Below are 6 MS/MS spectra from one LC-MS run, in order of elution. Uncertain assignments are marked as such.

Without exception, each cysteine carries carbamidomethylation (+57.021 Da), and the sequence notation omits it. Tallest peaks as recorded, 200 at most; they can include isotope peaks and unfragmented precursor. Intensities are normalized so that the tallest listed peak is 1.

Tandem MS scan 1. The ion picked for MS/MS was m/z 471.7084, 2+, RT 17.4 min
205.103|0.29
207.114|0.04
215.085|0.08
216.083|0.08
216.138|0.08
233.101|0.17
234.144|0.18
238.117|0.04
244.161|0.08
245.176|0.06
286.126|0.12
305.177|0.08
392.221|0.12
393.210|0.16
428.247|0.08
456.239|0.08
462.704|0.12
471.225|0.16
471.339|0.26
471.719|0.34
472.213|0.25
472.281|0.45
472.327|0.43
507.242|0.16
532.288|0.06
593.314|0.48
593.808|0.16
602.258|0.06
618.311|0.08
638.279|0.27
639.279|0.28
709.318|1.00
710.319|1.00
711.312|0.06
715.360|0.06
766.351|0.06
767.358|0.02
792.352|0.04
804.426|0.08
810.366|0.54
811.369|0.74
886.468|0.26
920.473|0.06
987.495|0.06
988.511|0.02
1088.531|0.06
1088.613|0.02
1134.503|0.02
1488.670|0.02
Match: no peptide assigned

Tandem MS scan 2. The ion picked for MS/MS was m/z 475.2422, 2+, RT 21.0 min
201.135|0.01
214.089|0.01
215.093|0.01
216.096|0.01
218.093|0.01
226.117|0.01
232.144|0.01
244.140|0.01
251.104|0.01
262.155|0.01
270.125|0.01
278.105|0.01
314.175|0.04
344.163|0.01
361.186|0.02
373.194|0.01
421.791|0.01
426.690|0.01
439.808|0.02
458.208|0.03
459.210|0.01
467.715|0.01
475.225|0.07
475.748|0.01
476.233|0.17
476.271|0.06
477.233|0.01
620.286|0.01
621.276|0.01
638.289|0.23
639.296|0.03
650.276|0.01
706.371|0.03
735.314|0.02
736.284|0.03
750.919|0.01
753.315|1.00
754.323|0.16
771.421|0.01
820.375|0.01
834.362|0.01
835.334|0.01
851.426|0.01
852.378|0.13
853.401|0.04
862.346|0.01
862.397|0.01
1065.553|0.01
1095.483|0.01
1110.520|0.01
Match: no confident match

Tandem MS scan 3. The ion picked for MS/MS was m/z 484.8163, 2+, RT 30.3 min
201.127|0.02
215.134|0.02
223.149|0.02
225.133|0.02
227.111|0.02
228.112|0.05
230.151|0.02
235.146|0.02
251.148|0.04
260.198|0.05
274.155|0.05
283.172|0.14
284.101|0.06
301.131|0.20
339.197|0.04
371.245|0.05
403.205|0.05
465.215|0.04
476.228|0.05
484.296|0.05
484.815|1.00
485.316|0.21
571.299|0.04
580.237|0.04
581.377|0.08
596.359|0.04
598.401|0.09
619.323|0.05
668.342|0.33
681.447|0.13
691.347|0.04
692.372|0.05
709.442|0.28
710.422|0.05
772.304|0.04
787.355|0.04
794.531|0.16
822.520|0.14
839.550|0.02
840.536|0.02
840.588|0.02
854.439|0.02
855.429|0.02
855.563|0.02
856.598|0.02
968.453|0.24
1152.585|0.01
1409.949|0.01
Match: ITRPLQLK (tentative, 40%)
Interpreted peaks: 484.815 (precursor²⁺), 709.442 (b6), 485.316 (precursor²⁺ M+1), 794.531 (a7), 822.520 (b7), 681.447 (a6), 598.401 (y5), 581.377 (b5), 371.245 (b3), 260.198 (y2), 855.563 (y7)

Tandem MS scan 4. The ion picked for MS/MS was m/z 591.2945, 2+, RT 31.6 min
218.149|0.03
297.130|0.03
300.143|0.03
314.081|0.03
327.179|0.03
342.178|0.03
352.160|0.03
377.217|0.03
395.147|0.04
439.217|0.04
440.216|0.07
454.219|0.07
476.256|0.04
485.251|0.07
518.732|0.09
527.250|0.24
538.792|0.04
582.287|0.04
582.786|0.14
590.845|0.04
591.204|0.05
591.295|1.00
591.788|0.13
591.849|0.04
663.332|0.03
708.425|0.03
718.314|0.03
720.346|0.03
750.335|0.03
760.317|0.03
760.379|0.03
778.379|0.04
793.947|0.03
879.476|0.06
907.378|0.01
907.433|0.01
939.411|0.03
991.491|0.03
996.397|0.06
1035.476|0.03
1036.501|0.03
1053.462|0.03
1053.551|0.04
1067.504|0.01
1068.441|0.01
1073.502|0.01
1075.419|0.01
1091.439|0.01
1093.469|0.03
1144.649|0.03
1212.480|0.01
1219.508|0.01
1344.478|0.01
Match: none found

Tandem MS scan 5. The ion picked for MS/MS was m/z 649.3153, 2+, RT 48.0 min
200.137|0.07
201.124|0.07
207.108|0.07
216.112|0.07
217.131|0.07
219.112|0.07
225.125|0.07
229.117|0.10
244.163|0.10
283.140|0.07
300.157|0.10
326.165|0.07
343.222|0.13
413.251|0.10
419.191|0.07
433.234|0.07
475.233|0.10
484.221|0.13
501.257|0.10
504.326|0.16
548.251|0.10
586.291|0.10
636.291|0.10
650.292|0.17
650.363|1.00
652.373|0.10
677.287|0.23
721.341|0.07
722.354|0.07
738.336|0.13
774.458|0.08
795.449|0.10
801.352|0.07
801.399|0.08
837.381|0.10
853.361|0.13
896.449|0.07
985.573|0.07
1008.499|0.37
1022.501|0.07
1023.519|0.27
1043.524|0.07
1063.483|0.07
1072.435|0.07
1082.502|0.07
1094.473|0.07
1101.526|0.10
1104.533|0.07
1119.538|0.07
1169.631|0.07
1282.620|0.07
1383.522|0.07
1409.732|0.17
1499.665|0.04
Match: unassigned

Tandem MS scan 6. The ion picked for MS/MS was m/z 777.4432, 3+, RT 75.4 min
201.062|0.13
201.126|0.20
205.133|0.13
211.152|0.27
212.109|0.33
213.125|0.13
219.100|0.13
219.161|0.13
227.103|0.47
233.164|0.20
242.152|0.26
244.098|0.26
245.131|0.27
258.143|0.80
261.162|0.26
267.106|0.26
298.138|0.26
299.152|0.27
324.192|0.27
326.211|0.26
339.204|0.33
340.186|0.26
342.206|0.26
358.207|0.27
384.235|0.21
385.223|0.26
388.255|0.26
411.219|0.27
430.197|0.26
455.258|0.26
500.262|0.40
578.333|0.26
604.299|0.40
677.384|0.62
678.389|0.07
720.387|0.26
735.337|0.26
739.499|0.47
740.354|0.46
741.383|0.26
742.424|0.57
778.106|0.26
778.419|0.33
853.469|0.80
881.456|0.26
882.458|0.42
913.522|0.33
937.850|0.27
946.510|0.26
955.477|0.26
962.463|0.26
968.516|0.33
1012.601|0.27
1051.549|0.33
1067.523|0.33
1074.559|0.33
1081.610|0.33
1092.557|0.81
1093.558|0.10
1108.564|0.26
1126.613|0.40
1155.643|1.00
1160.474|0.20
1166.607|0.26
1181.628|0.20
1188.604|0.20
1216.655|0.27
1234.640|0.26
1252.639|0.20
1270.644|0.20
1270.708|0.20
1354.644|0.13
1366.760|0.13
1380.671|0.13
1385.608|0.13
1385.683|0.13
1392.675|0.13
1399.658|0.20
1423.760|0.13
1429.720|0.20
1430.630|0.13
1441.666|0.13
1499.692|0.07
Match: no peptide assigned

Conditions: Sample source (organism): Oncorhynchus mykiss. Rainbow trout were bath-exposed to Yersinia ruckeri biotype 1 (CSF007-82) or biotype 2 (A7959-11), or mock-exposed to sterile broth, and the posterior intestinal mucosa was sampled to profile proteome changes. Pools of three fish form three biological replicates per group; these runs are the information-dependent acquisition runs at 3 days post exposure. Sample conditions: material: posterior intestinal mucosa; treatment: Yersinia ruckeri biotype 2 (A7959-11) bath exposure; time: 3 days post exposure; extract: FASP tryptic digest. The protease here was trypsin. The instrument was TripleTOF 5600.